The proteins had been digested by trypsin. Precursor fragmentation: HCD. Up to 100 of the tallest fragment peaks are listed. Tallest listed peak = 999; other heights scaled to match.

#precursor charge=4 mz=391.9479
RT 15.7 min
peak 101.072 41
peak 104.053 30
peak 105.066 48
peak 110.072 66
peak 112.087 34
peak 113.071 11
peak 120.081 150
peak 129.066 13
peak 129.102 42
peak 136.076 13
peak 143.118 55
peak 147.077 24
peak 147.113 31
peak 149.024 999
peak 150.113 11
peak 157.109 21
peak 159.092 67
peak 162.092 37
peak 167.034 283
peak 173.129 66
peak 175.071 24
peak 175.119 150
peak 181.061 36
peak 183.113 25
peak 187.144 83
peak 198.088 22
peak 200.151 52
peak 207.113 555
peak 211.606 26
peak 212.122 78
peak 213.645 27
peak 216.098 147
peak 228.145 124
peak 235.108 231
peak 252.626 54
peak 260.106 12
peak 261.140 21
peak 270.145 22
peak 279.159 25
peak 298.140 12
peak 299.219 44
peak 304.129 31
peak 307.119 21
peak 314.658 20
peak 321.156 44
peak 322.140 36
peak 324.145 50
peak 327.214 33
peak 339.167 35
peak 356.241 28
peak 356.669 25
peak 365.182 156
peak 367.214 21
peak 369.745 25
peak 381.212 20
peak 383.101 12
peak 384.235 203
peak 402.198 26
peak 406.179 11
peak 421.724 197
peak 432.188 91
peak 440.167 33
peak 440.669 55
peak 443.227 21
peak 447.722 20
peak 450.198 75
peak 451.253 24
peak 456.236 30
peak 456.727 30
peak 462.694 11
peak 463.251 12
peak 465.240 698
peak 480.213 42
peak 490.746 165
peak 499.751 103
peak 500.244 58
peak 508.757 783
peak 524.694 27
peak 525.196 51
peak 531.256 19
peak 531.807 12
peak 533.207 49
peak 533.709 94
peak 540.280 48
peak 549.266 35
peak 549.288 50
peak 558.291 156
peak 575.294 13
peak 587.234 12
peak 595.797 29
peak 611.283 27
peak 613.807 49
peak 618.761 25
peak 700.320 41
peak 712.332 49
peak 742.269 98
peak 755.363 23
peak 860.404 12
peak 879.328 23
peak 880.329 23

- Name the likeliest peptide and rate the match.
  1. SFSQVSSLTC[Carbamidomethyl]HRR (very strong, 99%)

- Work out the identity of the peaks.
  175.119 is y1 | 314.658 is y4^2 | 365.182 is y5^2 | 421.724 is y6^2 | 465.240 is y7^2 | 508.757 is y8^2 | 558.291 is y9^2 | 235.108 is b2 | 322.140 is b3 | 450.198 is b4 | 549.266 is b5 | 157.109 is y1-H2O | 451.253 is y3-NH3 | 611.283 is y4-NH3 | 712.332 is y5-NH3 | 356.669 is y5-NH3^2 | 456.236 is y7-H2O^2 | 456.727 is y7-NH3^2 | 499.751 is y8-H2O^2 | 500.244 is y8-NH3^2 | 549.288 is y9-H2O^2 | 613.807 is y10-NH3^2 | 304.129 is b3-H2O | 432.188 is b4-H2O | 531.256 is b5-H2O | 207.113 is a2 | 147.077 is int(SS-CO) | 175.071 is int(SS) | 198.088 is int(SQ-H2O) | 216.098 is int(SQ) | 402.198 is int(SQVS) | 101.072 is imm Q | 110.072 is imm H | 112.087 is imm R-NH3 | 120.081 is imm F